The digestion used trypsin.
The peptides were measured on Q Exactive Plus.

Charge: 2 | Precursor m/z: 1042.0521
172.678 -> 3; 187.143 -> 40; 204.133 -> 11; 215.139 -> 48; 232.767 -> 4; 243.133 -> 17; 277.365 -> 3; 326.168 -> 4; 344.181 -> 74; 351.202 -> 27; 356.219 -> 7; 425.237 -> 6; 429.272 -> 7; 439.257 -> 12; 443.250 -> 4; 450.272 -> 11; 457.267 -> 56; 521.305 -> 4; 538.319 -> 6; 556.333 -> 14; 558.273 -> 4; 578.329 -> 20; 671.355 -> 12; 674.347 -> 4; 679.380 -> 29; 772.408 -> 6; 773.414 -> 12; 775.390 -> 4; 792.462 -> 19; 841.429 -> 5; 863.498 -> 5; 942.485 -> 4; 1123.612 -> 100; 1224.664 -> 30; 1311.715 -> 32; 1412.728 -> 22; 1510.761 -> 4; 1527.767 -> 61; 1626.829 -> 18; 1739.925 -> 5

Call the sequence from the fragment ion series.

From precursor m/z 1042.0521 and charge 2+, the neutral mass comes to 2082.090 Da.

y series read C-terminus first; origin at water plus a proton (19.018):
y2 204.133: +185.115 = possibly G + K
y3 351.202: +147.069 = F
y4 450.272: +99.070 = V
y5 521.305: +71.033 = A
y6 578.329: +57.024 = G
y7 679.380: +101.051 = T
y8 792.462: +113.082 = L/I
y9 863.498: +71.036 = A
y11 1123.612: +260.114 = possibly L/I + M(+15.99), or P + Y
y12 1224.664: +101.052 = T
y14 1412.728: +188.064 = possibly G + M, or S + T
y15 1527.767: +115.039 = D
y16 1626.829: +99.062 = V
y17 1739.925: +113.096 = L/I
End of the y ladder to MH+: 343.17 = a stretch that the mass alone does not identify

b ladder as read from the N-terminus, with a proton (1.007) as the base:
b2 215.139: +214.132 = possibly L/I + T
b3 344.181: +129.042 = E
b4 457.267: +113.086 = L/I
b5 556.333: +99.066 = V
b6 671.355: +115.022 = D
b7 772.408: +101.053 = T

Joining the ladders at b 772.408 and y 1224.664: 87.03 = S

Putting the steps together: {214.132}ELVDTST{260.114}ALTGAVF{185.115}. This is not a full sequence. L stands for leucine or isoleucine, which have the same mass.

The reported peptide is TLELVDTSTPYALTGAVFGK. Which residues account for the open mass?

214.132 = TL (calculated 214.132)
260.114 = PY (calculated 260.116)
185.115 = GK (calculated 185.116)
Its calculated mass is 2082.088 Da, and the precursor gives 2082.090.

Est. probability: 0.99
Peak annotations: a2 = 187.143, y2 = 204.133, b2 = 215.139, LE internal = 243.133, b3-H2O = 326.168, b3 = 344.181, y3 = 351.202, LEL internal = 356.219, a4 = 429.272, b4-H2O = 439.257, y4 = 450.272, b4 = 457.267, y5 = 521.305, b5-H2O = 538.319, b5 = 556.333, y6 = 578.329, b6 = 671.355, y7 = 679.380, b7 = 772.408, y8 = 792.462, b8-H2O = 841.429, y9 = 863.498, b9-H2O = 942.485, y11 = 1123.612, y12 = 1224.664, y14 = 1412.728, y15-NH3 = 1510.761, y15 = 1527.767, y16 = 1626.829, y17 = 1739.925